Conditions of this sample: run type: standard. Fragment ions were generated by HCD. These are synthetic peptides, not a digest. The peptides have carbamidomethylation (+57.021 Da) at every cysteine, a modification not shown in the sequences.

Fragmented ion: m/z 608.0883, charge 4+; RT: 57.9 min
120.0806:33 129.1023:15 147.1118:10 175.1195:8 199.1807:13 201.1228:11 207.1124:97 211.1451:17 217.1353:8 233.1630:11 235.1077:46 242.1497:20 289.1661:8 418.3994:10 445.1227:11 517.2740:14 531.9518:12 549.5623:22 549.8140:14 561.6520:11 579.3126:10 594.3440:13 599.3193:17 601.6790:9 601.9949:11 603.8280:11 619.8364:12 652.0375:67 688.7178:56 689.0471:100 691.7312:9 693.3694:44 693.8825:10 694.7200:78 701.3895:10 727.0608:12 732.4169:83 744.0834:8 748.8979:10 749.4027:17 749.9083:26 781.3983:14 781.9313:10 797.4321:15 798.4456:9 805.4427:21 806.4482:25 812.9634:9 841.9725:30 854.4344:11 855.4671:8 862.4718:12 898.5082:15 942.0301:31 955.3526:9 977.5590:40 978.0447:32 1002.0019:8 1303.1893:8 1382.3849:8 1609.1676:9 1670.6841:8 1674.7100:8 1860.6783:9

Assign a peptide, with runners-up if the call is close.
SFIQASLALLFGKHSQAIVENR - confident

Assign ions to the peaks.
120.0806 immonium F, 175.1195 y(1), 201.1228 int(SL), 207.1124 a(2), 235.1077 b(2), 242.1497 int(IQ), 289.1661 y(2), 517.2740 y(4), 549.5623 y(20)++++, 549.8140 y(20)++++ isotope, 561.6520 y(15)+++, 603.8280 prec-NH3++++, 619.8364 y(11)++, 652.0375 y(18)+++, 693.3694 y(12)++, 694.7200 y(19)+++, 701.3895 y(6), 732.4169 y(20)+++, 749.9083 y(13)++, 806.4482 y(14)++, 841.9725 y(15)++, 898.5082 y(16)++, 942.0301 y(17)++, 977.5590 y(18)++